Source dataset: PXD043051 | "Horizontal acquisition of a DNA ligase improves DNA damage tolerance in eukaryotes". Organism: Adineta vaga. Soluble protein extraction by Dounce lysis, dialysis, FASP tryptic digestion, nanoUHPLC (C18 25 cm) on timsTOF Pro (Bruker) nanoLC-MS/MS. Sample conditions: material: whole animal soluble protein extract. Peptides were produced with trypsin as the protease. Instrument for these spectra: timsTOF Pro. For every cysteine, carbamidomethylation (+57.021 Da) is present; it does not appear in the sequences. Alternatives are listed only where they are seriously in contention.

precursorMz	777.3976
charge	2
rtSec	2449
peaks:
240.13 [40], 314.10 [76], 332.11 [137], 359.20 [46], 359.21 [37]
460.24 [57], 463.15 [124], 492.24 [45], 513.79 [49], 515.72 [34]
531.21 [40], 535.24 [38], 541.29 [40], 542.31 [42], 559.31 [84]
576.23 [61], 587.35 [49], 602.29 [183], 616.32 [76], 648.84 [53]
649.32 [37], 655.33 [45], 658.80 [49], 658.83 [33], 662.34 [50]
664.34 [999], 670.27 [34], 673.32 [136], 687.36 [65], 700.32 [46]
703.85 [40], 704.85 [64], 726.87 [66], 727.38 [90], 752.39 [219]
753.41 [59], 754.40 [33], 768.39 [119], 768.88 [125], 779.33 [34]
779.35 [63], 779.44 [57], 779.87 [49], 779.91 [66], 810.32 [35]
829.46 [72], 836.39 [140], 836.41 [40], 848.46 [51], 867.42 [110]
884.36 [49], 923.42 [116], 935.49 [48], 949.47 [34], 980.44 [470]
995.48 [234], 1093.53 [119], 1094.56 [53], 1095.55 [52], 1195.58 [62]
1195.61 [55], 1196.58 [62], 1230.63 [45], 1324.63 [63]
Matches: {"TKETVQDFIESTR": "99%"}
Formula: C66H108N18O25 | Theoretical neutral mass: 1552.7733 Da | Matched intensity: 26% | Backbone bonds with an ion: 9 of 12 | Neutral mass: 1552.781 Da | Order not fixed by the main ion series: E10-R13
Interpreted peaks: {"460.24": "b4+", "492.24": "y4+", "559.31": "b5+", "687.36": "b6+", "726.87": "y12++", "727.38": "y12++ iso1", "752.39": "y6+", "768.39": "parent-H2O++", "768.88": "parent-NH3++", "867.42": "y7+", "949.47": "b8+", "995.48": "y8+", "1094.56": "y9+", "1195.58": "y10+", "1196.58": "y10+ iso1", "1324.63": "y11+"}